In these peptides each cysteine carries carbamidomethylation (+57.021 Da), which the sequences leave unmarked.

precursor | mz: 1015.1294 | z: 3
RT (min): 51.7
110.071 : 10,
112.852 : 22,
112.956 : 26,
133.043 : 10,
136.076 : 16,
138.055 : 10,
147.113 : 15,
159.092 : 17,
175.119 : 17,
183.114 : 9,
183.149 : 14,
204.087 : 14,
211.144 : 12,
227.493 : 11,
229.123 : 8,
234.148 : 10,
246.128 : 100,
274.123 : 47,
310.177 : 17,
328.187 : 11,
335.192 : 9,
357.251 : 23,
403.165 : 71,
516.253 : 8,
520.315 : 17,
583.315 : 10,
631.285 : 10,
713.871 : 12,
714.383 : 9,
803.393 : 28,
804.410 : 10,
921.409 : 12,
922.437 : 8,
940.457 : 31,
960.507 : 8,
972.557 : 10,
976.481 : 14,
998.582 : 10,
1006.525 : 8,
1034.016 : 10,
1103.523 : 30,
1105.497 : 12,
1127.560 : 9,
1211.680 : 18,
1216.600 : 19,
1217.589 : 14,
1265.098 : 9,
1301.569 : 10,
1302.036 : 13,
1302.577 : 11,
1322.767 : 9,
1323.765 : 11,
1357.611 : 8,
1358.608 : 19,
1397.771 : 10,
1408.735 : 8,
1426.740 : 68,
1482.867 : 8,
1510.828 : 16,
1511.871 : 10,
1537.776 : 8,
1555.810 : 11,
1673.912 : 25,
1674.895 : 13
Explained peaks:
246.128 → a2
403.165 → b3
1426.740 → y12
274.123 → b2
940.457 → y8
1103.523 → y9
803.393 → y7
1216.600 → y10
159.092 → y3-H2O²⁺
136.076 → imm Y
147.113 → y1
976.481 → y17²⁺
183.149 → internal PI-CO
211.144 → internal PI
713.871 → y12²⁺
1555.810 → y13
631.285 → b5
110.071 → imm H
583.315 → y5
133.043 → a1
234.148 → y2
335.192 → y3
516.253 → b4
922.437 → y8-H2O
1408.735 → y12-H2O
1537.776 → y13-H2O
Call: CLELDCWDGPNQEPIIYHGYTFTSK (secure)
Chemical formula: C136H195N33O43S2
Calculated mass: 3042.3528 Da
Mass error: +4.5 ppm
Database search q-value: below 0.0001
Order not shown by the fragments: C1-L2, C6-D8, G9-Q12, P14-I15, G19-Y20, T21-F22

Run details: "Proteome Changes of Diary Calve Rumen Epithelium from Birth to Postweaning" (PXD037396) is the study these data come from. The sample originates from Bos taurus. Proteolysis was carried out with trypsin. Instrument: Q Exactive HF; fragmentation: HCD.